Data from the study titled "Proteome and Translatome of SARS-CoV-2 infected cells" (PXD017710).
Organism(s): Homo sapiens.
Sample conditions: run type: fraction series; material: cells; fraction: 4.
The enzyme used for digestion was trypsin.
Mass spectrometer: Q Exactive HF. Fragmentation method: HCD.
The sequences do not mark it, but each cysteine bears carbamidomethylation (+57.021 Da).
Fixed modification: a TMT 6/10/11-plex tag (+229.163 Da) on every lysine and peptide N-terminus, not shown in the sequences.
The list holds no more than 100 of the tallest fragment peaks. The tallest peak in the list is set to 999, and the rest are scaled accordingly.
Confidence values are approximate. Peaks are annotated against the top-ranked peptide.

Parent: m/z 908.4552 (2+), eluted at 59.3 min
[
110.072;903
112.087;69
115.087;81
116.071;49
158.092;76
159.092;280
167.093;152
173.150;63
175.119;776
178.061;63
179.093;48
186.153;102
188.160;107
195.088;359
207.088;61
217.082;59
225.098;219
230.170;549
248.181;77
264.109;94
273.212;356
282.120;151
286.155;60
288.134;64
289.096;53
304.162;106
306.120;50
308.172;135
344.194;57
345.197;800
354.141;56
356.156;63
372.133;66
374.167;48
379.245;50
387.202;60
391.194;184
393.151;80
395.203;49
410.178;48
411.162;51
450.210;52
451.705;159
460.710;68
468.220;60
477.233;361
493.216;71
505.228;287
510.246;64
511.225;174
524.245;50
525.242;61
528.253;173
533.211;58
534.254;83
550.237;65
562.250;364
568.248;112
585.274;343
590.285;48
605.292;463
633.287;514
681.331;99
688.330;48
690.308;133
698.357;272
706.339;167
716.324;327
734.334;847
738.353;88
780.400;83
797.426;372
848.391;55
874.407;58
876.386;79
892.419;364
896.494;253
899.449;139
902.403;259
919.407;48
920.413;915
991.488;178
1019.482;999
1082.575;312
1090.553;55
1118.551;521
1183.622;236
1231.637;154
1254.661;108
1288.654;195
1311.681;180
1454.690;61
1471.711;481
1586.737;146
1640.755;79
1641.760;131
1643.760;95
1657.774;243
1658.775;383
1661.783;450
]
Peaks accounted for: [(110.072, "Imm-H"), (112.087, "Imm-R-NH3"), (158.092, "y1-NH3"), (159.092, "Imm-W"), (167.093, "GH-CO internal"), (175.119, "y1"), (195.088, "GH internal"), (207.088, "HS-H2O internal"), (217.082, "SE internal"), (225.098, "HS internal"), (230.170, "whole tag"), (264.109, "GHS-H2O internal"), (282.120, "GHS internal"), (286.155, "y2-H2O"), (288.134, "TW internal"), (289.096, "CGA internal"), (304.162, "y2"), (308.172, "LGH internal"), (345.197, "b1"), (354.141, "HSE internal"), (374.167, "y3-NH3"), (387.202, "TWV internal"), (391.194, "y3"), (395.203, "LGHS internal"), (411.162, "GHSE internal"), (477.233, "a2"), (505.228, "b2"), (510.246, "y4-H2O"), (511.225, "y4-NH3"), (528.253, "y4"), (534.254, "a3"), (562.250, "b3"), (568.248, "y5-NH3"), (585.274, "y5"), (605.292, "a4"), (633.287, "b4"), (681.331, "y6-NH3"), (698.357, "y6"), (706.339, "a5"), (716.324, "b5-H2O"), (734.334, "b5"), (780.400, "y7-NH3"), (797.426, "y7"), (892.419, "a6"), (896.494, "y8"), (899.449, "precursor-H2O++"), (902.403, "b6-H2O"), (920.413, "b6"), (991.488, "a7"), (1019.482, "b7"), (1082.575, "y9"), (1090.553, "a8"), (1118.551, "b8"), (1183.622, "y10"), (1231.637, "b9"), (1254.661, "y11"), (1288.654, "b10"), (1311.681, "y12"), (1454.690, "y13-NH3"), (1471.711, "y13")]
Ranking:
* DCGATWVVLGHSER 0.99
Precursor mass error: +1.2 ppm
Matched intensity: 80%
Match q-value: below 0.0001
Protein: Triosephosphate isomerase (TPI1, P60174)
Position in protein: 86-99
Order not shown by the fragments: none